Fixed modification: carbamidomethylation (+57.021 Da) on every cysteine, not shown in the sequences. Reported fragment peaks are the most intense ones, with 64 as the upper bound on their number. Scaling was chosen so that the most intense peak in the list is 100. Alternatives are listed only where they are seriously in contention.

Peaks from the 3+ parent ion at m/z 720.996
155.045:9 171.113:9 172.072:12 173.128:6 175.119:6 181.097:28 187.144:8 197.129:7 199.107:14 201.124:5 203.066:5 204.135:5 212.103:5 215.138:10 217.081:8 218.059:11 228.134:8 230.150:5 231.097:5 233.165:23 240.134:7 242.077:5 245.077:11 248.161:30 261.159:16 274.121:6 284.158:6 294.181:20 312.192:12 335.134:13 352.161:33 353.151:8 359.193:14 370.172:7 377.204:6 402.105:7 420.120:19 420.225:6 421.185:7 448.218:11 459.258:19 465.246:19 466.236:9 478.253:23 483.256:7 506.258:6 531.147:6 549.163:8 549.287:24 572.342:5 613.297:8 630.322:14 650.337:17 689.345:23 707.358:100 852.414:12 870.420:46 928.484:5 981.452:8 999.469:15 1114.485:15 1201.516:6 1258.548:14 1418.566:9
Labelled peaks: 248.161 y2 | 377.204 y3 | 478.253 y4 | 549.287 y5 | 650.337 y6 | 707.358 y7 | 870.420 y8 | 999.469 y9 | 1114.485 y10 | 1201.516 y11 | 1258.548 y12 | 1418.566 y13 | 172.072 b2 | 370.172 b4 | 483.256 b5 | 630.322 b6 | 230.150 y2-H2O | 359.193 y3-H2O | 689.345 y7-H2O | 852.414 y8-H2O | 981.452 y9-H2O | 155.045 b2-NH3 | 352.161 b4-H2O | 353.151 b4-NH3 | 465.246 b5-H2O | 466.236 b5-NH3 | 613.297 b6-NH3 | 171.113 int PT-CO | 181.097 int PT-H2O | 187.144 int TI-CO | 197.129 int TI-H2O | 199.107 int PT | 203.066 int SD | 212.103 int NP | 215.138 int TI | 217.081 int DE-CO | 218.059 int CG | 231.097 int TE | 233.165 int IF-CO | 245.077 int DE | 261.159 int IF | 274.121 int IC | 294.181 int PTI-H2O | 312.192 int PTI | 420.120 int CGSD | 459.258 int PTIF | 572.342 int PTIFI
Best match: GNPTIFICGSDEYGTATETK (0.99)
Monoisotopic mass: 2159.9681 Da
Intensity explained: 86%
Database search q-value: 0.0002
Neutral mass: 2159.966 Da
Residues the ladder does not order: G1-N2, P3-T4, T19-K20

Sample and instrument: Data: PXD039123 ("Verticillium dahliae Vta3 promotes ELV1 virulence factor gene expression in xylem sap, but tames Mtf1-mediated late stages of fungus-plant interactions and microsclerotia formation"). The sample was sourced from Verticillium dahliae JR2. Sample conditions: strain: JR2; material: mycelium; medium: potato dextrose medium; time: 5 days growth; extract: GFP-Trap pull-down eluate. The proteins underwent trypsin digestion. Measurements were performed with Q Exactive HF as the instrument. Fragment m/z values are singly charged equivalents where a charge could be assigned, and as recorded otherwise.